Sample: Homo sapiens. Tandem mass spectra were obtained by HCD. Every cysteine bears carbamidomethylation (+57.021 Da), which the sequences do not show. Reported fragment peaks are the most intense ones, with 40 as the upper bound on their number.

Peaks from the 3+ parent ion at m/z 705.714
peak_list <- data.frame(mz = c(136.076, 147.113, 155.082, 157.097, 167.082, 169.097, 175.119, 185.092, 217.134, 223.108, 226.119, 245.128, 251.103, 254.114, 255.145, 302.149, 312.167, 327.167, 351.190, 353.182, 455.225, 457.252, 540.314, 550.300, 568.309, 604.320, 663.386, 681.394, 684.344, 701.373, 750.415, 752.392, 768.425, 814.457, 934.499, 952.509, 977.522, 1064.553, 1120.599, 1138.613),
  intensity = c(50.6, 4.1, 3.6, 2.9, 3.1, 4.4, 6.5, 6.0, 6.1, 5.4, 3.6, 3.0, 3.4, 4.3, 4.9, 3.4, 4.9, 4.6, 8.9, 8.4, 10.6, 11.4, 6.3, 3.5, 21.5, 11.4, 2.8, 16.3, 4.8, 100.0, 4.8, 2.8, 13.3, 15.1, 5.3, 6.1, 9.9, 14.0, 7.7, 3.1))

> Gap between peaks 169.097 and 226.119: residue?
Difference 57.022, in line with glycine (G) (residue mass 57.021).

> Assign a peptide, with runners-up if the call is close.
PAGTQLISPSVSYLPFGAGPR
Confidence: 99%

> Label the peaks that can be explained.
136.076 [imm. Y] | 155.082 [GP internal] | 157.097 [SP-CO internal] | 167.082 [SP-H2O internal] | 169.097 [b2+] | 175.119 [y1+] | 185.092 [SP internal] | 217.134 [PF-CO internal] | 223.108 [SY-CO internal] | 226.119 [b3+] | 245.128 [PF internal] | 251.103 [SY internal] | 255.145 [y2-NH3+] | 302.149 [PFG internal] | 312.167 [y3-NH3+] | 327.167 [b4+] | 351.190 [y7++] | 455.225 [b5+] | 457.252 [y5+] | 540.314 [a6+] | 550.300 [b6-H2O+] | 568.309 [b6+] | 604.320 [y6+] | 663.386 [b7-H2O+] | 681.394 [b7+] | 684.344 [y7-NH3+] | 701.373 [y7+] | 750.415 [b8-H2O+] | 768.425 [b8+] | 814.457 [y8+] | 934.499 [b10-H2O+] | 952.509 [b10+] | 977.522 [y9+] | 1064.553 [y10+] | 1120.599 [b12-H2O+] | 1138.613 [b12+]